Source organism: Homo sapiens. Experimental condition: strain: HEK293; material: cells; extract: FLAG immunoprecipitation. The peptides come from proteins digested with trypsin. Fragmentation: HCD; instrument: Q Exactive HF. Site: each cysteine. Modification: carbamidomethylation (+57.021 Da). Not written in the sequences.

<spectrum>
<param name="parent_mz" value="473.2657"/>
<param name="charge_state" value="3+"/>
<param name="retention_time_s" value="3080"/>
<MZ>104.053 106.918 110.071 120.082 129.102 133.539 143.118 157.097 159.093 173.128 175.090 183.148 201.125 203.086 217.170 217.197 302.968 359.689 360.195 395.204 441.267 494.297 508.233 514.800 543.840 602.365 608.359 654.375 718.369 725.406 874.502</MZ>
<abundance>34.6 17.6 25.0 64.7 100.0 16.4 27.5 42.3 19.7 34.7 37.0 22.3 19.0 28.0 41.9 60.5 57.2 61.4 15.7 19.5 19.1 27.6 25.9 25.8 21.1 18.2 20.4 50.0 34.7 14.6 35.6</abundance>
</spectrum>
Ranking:
1. MAEVIGSKLNISR (fairly high)
Elemental formula: C60H108N18O19S | Theoretical neutral mass: 1416.7759 Da | Error: -0.4 ppm | Explained intensity: 21% | Protein match: Midasin (MDN1, Q9NU22) | Precursor neutral mass: 1416.775 Da | Order not shown by the fragments: M1-A2, G6-K8, L9-R13
Explained peaks:
a2: 175.090
y8: 874.502
Imm-M: 104.053
b2: 203.086
y9^2: 494.297
y10^2: 543.840
y11^2: 608.359
y5: 602.365